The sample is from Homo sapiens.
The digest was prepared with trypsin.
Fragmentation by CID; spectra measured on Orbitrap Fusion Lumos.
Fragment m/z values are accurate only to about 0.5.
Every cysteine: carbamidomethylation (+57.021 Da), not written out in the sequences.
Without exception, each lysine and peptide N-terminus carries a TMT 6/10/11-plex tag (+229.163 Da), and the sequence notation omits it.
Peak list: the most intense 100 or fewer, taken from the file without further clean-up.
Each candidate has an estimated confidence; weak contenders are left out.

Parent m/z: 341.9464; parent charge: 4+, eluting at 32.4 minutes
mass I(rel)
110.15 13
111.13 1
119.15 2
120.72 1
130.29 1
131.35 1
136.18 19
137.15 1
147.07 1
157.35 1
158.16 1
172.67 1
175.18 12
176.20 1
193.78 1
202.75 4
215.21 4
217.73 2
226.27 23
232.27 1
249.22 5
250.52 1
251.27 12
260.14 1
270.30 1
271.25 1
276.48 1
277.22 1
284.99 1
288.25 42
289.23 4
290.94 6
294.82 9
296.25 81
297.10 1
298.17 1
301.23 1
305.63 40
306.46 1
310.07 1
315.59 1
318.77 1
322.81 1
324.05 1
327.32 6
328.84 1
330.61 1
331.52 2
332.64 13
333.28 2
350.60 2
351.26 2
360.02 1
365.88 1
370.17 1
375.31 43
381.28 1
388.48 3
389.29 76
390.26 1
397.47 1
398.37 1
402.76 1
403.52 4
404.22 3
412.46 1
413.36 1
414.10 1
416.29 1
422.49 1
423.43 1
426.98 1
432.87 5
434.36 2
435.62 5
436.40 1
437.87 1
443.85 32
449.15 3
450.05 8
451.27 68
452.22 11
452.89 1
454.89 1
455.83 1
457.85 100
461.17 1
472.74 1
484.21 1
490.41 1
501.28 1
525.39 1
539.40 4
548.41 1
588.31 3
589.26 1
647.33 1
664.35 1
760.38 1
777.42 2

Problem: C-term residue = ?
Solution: Arginine (R)

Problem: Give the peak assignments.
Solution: 175.18 = y1, 288.25 = y2, 451.27 = y3, 226.27 = y3²⁺, 588.31 = y4, 294.82 = y4²⁺, 432.87 = y6²⁺, 327.32 = y7³⁺, 251.27 = b2²⁺, 332.64 = b3²⁺, 389.29 = b4²⁺, 457.85 = b5²⁺, 305.63 = b5³⁺, 539.40 = b6²⁺, 110.15 = imm. H, 136.18 = imm. Y, 452.22 = y3+i, 589.26 = y4+i

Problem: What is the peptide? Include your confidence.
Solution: RDYLHYIR
Assignment confidence: 99%

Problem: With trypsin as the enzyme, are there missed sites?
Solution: 1, after R1.

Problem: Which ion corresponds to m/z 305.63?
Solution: m/z 305.63 corresponds to b5³⁺, i.e. the first 5 residues (RDYLH), charge 3+.